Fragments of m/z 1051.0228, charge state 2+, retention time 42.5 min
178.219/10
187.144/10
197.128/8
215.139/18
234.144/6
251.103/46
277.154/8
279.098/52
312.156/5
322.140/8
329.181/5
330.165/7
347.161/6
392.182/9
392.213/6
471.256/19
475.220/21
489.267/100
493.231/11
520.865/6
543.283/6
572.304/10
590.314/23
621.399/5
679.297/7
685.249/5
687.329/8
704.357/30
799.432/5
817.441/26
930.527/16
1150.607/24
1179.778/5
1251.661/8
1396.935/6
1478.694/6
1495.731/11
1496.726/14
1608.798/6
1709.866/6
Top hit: DYITLDETGYIINTPGTSK
ID confidence: 99%
Modified residues: none | Molecular formula: C93H145N21O34 | Calculated mass: 2100.0263 Da | Mass error: +2.3 ppm | Matched intensity: 90% | Backbone bonds with an ion: 13 of 18 | Protein: Thioredoxin reductase (Fjoh_0199, A5FNI6) | Protein's organism: Flavobacterium johnsoniae | Neutral mass: 2100.031 Da
Fragment matches: int(IT-CO) 187.144 | int(IT-H2O) 197.128 | int(IT) 215.139 | y2 234.144 | a2 251.103 | int(YI) 277.154 | b2 279.098 | int(TLD-H2O) 312.156 | int(TGY) 322.140 | int(INT) 329.181 | int(TLD) 330.165 | b3 392.182 | y4 392.213 | y5-H2O 471.256 | b4-H2O 475.220 | y5 489.267 | b4 493.231 | y6-H2O 572.304 | y6 590.314 | y7-NH3 687.329 | y7 704.357 | y8-H2O 799.432 | y8 817.441 | y9 930.527 | y11 1150.607 | y12 1251.661 | y14-NH3 1478.694 | y14 1495.731 | y14 isotope 1496.726 | y15 1608.798 | y16 1709.866

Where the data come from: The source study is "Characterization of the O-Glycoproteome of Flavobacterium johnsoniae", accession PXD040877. The sample under study is from Flavobacterium johnsoniae UW101. The sample: strain: UW101; extract: SDS-PAGE gel bands, trypsin digest. Cleavage enzyme: trypsin. Mass spectrometer: Orbitrap Fusion Lumos.